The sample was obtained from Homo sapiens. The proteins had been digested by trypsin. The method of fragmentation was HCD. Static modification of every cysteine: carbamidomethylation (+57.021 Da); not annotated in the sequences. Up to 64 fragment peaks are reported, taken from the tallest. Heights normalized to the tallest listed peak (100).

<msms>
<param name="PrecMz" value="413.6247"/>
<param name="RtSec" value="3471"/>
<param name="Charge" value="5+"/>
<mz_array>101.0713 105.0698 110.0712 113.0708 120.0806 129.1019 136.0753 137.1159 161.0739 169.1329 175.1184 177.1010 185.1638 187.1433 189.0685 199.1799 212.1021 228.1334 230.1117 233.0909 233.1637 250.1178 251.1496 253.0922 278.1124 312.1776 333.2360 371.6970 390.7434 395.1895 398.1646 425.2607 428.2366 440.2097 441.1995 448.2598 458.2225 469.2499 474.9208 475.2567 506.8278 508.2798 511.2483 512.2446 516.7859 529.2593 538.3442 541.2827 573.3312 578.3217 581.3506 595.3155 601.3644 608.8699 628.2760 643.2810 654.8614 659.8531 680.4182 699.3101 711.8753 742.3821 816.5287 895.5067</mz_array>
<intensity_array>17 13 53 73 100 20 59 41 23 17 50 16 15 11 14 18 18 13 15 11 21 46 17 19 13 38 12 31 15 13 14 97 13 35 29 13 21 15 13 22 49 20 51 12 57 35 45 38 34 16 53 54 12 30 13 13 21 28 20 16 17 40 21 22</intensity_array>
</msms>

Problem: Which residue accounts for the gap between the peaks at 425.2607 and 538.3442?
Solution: Here the gap is 113.0835, a match for leucine or isoleucine (L/I) with its residue mass of 113.0841.

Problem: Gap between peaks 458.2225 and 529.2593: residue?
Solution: Subtraction gives 71.0368, which matches the residue mass of alanine (A) (71.0371).

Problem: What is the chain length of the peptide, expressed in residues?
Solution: Residues: 17.

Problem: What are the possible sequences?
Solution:
1. QTLDALNYLHDNKIIHR, probability 99%

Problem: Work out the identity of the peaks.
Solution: 101.0713: a1, 110.0712: imm(H), 136.0753: imm(Y), 175.1184: y1, 212.1021: b2-H2O, 228.1334: int LN, 230.1117: b2, 250.1178: int NY-CO, 251.1496: int LH, 253.0922: int HD, 278.1124: int NY, 312.1776: y2, 390.7434: y6^2+, 425.2607: y3, 440.2097: b4-H2O, 441.1995: b4-NH3, 448.2598: y7^2+, 458.2225: b4, 474.9208: y11^3+, 511.2483: b5-H2O, 516.7859: y8^2+, 529.2593: b5, 538.3442: y4, 573.3312: y9^2+, 654.8614: y10^2+, 711.8753: y11^2+, 895.5067: y7

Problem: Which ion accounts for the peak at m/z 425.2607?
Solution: The peak at m/z 425.2607 is y3: the last 3 residues (IHR), charge 1+.

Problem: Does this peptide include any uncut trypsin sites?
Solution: Total missed: 1 (after K13).

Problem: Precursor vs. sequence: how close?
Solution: The theoretical m/z is 413.6255, which gives an error of -2.0 ppm.

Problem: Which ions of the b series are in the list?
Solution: b2, b4 and b5.